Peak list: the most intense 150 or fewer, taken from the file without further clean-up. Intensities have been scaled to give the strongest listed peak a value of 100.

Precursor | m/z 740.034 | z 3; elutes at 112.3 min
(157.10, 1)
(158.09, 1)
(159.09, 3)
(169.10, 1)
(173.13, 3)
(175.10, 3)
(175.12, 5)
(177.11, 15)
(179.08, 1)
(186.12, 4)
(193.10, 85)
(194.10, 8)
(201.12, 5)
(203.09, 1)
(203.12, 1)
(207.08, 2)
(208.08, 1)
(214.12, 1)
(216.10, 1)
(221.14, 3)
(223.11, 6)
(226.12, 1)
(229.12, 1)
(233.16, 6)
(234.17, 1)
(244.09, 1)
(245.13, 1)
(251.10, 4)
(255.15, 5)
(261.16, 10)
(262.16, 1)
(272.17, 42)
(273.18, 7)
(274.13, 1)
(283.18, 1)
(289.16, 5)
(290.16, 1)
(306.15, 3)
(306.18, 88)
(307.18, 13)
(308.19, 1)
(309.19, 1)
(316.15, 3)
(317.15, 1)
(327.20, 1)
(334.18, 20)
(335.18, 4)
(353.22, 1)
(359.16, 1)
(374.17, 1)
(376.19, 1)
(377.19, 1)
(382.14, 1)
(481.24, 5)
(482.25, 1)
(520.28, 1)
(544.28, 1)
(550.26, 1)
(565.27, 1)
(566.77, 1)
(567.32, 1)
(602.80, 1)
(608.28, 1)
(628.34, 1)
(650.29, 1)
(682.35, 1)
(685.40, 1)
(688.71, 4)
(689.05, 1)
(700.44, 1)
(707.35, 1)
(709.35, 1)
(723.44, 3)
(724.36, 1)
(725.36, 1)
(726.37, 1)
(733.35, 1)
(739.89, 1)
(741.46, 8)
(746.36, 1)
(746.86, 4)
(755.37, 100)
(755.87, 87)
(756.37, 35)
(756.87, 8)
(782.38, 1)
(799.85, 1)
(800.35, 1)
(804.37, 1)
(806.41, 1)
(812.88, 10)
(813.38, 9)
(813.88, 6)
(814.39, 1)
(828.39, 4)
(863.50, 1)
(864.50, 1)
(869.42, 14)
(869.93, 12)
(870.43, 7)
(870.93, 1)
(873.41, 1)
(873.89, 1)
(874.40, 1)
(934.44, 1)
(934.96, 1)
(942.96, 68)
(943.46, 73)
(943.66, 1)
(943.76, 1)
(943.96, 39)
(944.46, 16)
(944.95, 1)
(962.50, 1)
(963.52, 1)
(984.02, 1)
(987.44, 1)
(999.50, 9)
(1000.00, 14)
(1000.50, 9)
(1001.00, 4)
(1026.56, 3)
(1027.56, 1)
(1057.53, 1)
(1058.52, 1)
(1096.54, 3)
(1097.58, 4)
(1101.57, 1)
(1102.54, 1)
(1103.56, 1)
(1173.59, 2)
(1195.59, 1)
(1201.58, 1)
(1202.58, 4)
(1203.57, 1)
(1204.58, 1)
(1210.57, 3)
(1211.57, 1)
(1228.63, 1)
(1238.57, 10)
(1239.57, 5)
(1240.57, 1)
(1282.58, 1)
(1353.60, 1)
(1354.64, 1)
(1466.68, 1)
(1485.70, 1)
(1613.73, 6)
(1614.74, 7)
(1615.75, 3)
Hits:
- (+57.02)-YLFIDPLAERDTYYEPR (very likely, 85%)
- anything else (long shot, 15%)
Modifications: carbamidomethylation on the N-terminus
Calculated monoisotopic mass: 2217.0742 Da
Bonds covered: 10 of 16
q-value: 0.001
Peak annotations: [(175.12, "y1 +R"), (272.17, "y2 +P"), (828.39, "y6"), (550.26, "y8²⁺ +RD"), (755.37, "y12²⁺"), (812.88, "y13²⁺ +D"), (869.42, "y14²⁺ +I"), (942.96, "y15²⁺ +F"), (999.50, "y16²⁺ +L"), (334.18, "b2 +(+57.02)-YL"), (481.24, "b3 +F"), (709.35, "b5 +ID"), (806.41, "b6 +P"), (158.09, "y1-NH3"), (255.15, "y2-NH3"), (274.13, "y4-NH3²⁺"), (746.86, "y12-NH3²⁺"), (804.37, "y13-NH3²⁺"), (934.44, "y15-NH3²⁺"), (1101.57, "b9-H2O"), (193.10, "a1"), (306.18, "a2"), (201.12, "int ID-CO"), (229.12, "int ID"), (233.16, "int LF-CO"), (261.16, "int LF"), (376.19, "int FID"), (567.32, "int PLAER"), (682.35, "int PLAERD"), (194.10, "a1 isotope"), (234.17, "int LF-CO isotope"), (262.16, "int LF isotope"), (273.18, "y2 isotope"), (307.18, "a2 isotope"), (308.19, "a2 2nd isotope"), (335.18, "b2 isotope"), (482.25, "b3 isotope"), (755.87, "y12²⁺ isotope"), (756.37, "y12²⁺ 2nd isotope"), (756.87, "y12²⁺ 3rd isotope"), (813.38, "y13²⁺ isotope"), (869.93, "y14²⁺ isotope"), (870.43, "y14²⁺ 2nd isotope"), (870.93, "y14²⁺ 3rd isotope"), (943.46, "y15²⁺ isotope"), (943.96, "y15²⁺ 2nd isotope"), (944.46, "y15²⁺ 3rd isotope"), (1000.00, "y16²⁺ isotope"), (1000.50, "y16²⁺ 2nd isotope")]

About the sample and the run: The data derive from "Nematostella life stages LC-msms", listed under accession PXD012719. Sample species: Nematostella vectensis. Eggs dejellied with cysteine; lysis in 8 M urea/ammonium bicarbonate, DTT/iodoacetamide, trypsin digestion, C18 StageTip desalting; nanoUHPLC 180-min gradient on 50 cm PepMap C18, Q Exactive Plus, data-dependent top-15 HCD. Cleavage enzyme: trypsin. Precursor fragmentation: HCD.